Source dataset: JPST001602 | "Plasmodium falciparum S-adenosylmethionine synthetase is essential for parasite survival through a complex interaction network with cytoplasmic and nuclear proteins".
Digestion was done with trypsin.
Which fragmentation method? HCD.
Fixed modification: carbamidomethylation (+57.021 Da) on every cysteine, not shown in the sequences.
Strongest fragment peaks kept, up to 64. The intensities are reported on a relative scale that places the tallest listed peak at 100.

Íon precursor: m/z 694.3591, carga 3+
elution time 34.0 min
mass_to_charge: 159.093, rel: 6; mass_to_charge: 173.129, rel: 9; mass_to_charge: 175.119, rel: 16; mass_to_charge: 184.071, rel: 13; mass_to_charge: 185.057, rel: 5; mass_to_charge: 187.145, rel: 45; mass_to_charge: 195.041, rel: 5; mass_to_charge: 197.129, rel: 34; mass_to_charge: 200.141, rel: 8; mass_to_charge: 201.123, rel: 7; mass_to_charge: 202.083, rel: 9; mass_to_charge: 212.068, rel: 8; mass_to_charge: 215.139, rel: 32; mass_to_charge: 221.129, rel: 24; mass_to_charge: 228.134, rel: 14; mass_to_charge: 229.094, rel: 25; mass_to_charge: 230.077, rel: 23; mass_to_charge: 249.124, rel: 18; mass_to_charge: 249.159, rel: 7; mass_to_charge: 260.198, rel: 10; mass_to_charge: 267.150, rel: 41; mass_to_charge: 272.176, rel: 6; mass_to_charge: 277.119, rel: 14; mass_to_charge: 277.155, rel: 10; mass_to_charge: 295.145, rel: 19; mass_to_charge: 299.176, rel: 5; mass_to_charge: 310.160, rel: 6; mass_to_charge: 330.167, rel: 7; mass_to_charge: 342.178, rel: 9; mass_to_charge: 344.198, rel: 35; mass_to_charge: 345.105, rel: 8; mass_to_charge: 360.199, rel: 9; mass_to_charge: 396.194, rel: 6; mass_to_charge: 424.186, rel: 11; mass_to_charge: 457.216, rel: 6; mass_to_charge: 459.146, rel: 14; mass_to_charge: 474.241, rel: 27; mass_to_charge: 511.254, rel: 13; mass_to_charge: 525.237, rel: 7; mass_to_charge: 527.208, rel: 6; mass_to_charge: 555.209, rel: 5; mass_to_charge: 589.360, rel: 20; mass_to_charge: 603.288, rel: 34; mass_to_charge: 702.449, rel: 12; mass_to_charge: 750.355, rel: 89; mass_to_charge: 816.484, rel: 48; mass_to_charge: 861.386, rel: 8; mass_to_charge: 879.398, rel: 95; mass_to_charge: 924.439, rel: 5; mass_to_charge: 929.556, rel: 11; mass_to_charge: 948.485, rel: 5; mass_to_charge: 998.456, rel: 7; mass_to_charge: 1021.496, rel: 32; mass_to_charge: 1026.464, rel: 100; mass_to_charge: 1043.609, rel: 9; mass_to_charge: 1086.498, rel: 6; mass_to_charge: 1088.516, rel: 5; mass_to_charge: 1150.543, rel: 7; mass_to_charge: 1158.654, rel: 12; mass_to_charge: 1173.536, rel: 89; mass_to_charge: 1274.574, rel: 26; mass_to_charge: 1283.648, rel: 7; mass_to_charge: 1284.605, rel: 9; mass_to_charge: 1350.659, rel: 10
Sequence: NNIYLISLEPEEESFKR, highly likely
PTMs: none; Molecular formula: C93H145N23O31; Precursor error: +3.7 ppm; Cleavages seen: 7 of 16; Observed mass: 2080.055 Da; Residues whose order the peaks leave open: Y4-I6, S7-L8, E11-K16
Peak labels:
mass_to_charge: 159.093, rel: 6, assignment: none; mass_to_charge: 173.129, rel: 9, assignment: none; mass_to_charge: 175.119, rel: 16, assignment: y1; mass_to_charge: 184.071, rel: 13, assignment: none; mass_to_charge: 185.057, rel: 5, assignment: none; mass_to_charge: 187.145, rel: 45, assignment: none; mass_to_charge: 195.041, rel: 5, assignment: none; mass_to_charge: 197.129, rel: 34, assignment: none; mass_to_charge: 200.141, rel: 8, assignment: none; mass_to_charge: 201.123, rel: 7, assignment: none; mass_to_charge: 202.083, rel: 9, assignment: none; mass_to_charge: 212.068, rel: 8, assignment: b2-NH3; mass_to_charge: 215.139, rel: 32, assignment: none; mass_to_charge: 221.129, rel: 24, assignment: none; mass_to_charge: 228.134, rel: 14, assignment: none; mass_to_charge: 229.094, rel: 25, assignment: b2; mass_to_charge: 230.077, rel: 23, assignment: none; mass_to_charge: 249.124, rel: 18, assignment: none; mass_to_charge: 249.159, rel: 7, assignment: none; mass_to_charge: 260.198, rel: 10, assignment: none; mass_to_charge: 267.150, rel: 41, assignment: none; mass_to_charge: 272.176, rel: 6, assignment: none; mass_to_charge: 277.119, rel: 14, assignment: none; mass_to_charge: 277.155, rel: 10, assignment: none; mass_to_charge: 295.145, rel: 19, assignment: none; mass_to_charge: 299.176, rel: 5, assignment: none; mass_to_charge: 310.160, rel: 6, assignment: none; mass_to_charge: 330.167, rel: 7, assignment: none; mass_to_charge: 342.178, rel: 9, assignment: b3; mass_to_charge: 344.198, rel: 35, assignment: none; mass_to_charge: 345.105, rel: 8, assignment: none; mass_to_charge: 360.199, rel: 9, assignment: none; mass_to_charge: 396.194, rel: 6, assignment: none; mass_to_charge: 424.186, rel: 11, assignment: none; mass_to_charge: 457.216, rel: 6, assignment: none; mass_to_charge: 459.146, rel: 14, assignment: none; mass_to_charge: 474.241, rel: 27, assignment: none; mass_to_charge: 511.254, rel: 13, assignment: y8++; mass_to_charge: 525.237, rel: 7, assignment: none; mass_to_charge: 527.208, rel: 6, assignment: none; mass_to_charge: 555.209, rel: 5, assignment: none; mass_to_charge: 589.360, rel: 20, assignment: none; mass_to_charge: 603.288, rel: 34, assignment: none; mass_to_charge: 702.449, rel: 12, assignment: none; mass_to_charge: 750.355, rel: 89, assignment: none; mass_to_charge: 816.484, rel: 48, assignment: none; mass_to_charge: 861.386, rel: 8, assignment: none; mass_to_charge: 879.398, rel: 95, assignment: none; mass_to_charge: 924.439, rel: 5, assignment: y7; mass_to_charge: 929.556, rel: 11, assignment: none; mass_to_charge: 948.485, rel: 5, assignment: none; mass_to_charge: 998.456, rel: 7, assignment: none; mass_to_charge: 1021.496, rel: 32, assignment: y8; mass_to_charge: 1026.464, rel: 100, assignment: none; mass_to_charge: 1043.609, rel: 9, assignment: none; mass_to_charge: 1086.498, rel: 6, assignment: none; mass_to_charge: 1088.516, rel: 5, assignment: none; mass_to_charge: 1150.543, rel: 7, assignment: y9; mass_to_charge: 1158.654, rel: 12, assignment: none; mass_to_charge: 1173.536, rel: 89, assignment: none; mass_to_charge: 1274.574, rel: 26, assignment: none; mass_to_charge: 1283.648, rel: 7, assignment: none; mass_to_charge: 1284.605, rel: 9, assignment: none; mass_to_charge: 1350.659, rel: 10, assignment: y11
Further peaks fit a co-eluting peptide: ITFFEFENGQR, charge 2, m/z 694.34; its peaks: b2 215.139, y3 360.199, y4 474.241, y5 603.288, y6 750.355, y7 879.398, y8 1026.464, y9 1173.536, y10 1274.574